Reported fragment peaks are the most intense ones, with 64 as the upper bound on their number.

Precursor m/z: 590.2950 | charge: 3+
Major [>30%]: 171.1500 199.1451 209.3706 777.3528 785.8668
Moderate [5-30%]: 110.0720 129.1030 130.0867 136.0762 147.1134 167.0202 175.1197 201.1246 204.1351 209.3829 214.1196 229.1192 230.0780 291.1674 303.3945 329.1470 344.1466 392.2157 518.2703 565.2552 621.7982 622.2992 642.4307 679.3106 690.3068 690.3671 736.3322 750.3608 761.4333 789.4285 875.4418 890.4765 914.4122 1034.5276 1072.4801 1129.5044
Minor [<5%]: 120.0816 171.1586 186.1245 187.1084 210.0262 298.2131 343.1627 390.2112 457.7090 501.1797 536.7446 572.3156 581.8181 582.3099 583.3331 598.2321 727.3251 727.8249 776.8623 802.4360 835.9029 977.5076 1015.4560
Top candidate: VVVNDLGGTHSGDGASQR
Confidence: 99%
Next best: nothing close
Modified residues: none; Elemental formula: C71H117N25O28; Precursor error: +7.4 ppm; Explained intensity: 62%; Backbone bonds with an ion: 12 of 17; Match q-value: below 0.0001; Protein match: Peroxisomal multifunctional enzyme type 2 (Mfe2, Q9VXJ0); Protein positions: 39-56
Matched peaks: imm H (110.0720), a2 (171.1500), y1 (175.1197), VN-CO internal (186.1245), b2 (199.1451), DL-CO internal (201.1246), VN internal (214.1196), DL internal (229.1192), ND internal (230.0780), b3 (298.2131), VND internal (329.1470), NDL internal (343.1627), y3 (390.2112), y9²⁺ (457.7090), y5 (518.2703), y11²⁺ (536.7446), y12²⁺ (565.2552), y13²⁺ (621.7982), y13²⁺ M+1 (622.2992), y14²⁺ (679.3106), y15-H2O²⁺ (727.3251), y15-NH3²⁺ (727.8249), y15²⁺ (736.3322), y16-H2O²⁺ (776.8623), y8 (777.3528), y16²⁺ (785.8668), y9 (914.4122), y10 (1015.4560), y11 (1072.4801), y12 (1129.5044)
Looks chimeric with: RVSEAFVTSGK, charge 2, m/z 590.82; its peaks: y1 (147.1134), y2 (204.1351), y3 (291.1674), y4 (392.2157), b7 (789.4285), b8 (890.4765), b9 (977.5076), b10 (1034.5276)

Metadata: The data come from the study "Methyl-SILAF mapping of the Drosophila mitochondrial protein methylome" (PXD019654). The biological material was derived from Drosophila melanogaster. Proteolytic enzyme: trypsin. The peptide ions were fragmented by HCD.